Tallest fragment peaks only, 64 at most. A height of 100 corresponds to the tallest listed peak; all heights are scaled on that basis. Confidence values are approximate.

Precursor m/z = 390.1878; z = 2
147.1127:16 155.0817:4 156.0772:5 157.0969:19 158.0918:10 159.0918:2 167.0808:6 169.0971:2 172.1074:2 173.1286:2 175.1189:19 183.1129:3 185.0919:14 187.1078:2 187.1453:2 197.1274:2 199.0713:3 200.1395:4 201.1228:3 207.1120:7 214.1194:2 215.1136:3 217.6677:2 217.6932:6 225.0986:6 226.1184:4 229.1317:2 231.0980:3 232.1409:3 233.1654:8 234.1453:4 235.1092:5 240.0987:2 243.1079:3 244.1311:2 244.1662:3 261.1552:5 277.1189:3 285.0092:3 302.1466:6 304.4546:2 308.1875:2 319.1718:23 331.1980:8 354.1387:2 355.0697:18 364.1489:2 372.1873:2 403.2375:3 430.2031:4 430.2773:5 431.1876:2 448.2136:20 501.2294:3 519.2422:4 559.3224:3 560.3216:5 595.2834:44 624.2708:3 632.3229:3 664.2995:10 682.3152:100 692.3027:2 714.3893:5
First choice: PSFESGR (secure, 99%)
Formula: C33H50N10O12
Theoretical neutral mass: 778.3610 Da
Organism: Homo sapiens
Stretches of unproven order: none
Fragment assignments:
| m/z | ion |
|---|---|
| 157.0969 | a_2 |
| 158.0918 | y_1-NH3 |
| 167.0808 | b_2-H2O |
| 175.1189 | y_1 |
| 185.0919 | b_2 |
| 207.1120 | internal SF-CO |
| 215.1136 | y_2-NH3 |
| 232.1409 | y_2 |
| 235.1092 | internal SF |
| 277.1189 | internal FE |
| 302.1466 | y_3-NH3 |
| 319.1718 | y_3 |
| 364.1489 | internal SFE |
| 430.2031 | y_4-H2O |
| 431.1876 | y_4-NH3 |
| 448.2136 | y_4 |
| 595.2834 | y_5 |
| 664.2995 | y_6-H2O |
| 682.3152 | y_6 |

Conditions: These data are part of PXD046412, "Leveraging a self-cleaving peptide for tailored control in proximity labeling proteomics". Origin (species): Homo sapiens. The study tests a T2A self-cleaving peptide and a non-cleavable mutant as matched controls for TurboID proximity labeling, so that the protein of interest is present in both experimental and control setups. It is applied to find interactors of the glucocorticoid receptor and the SARS-CoV-2 nucleocapsid and NSP7 proteins in doxycycline-inducible human cells. Sample details: material: cells; extract: streptavidin pull-down of biotinylated proteins. The digestion used trypsin. Instrument used: Q Exactive HF. Fragments with a clear isotope pattern were recalculated as singly charged ions.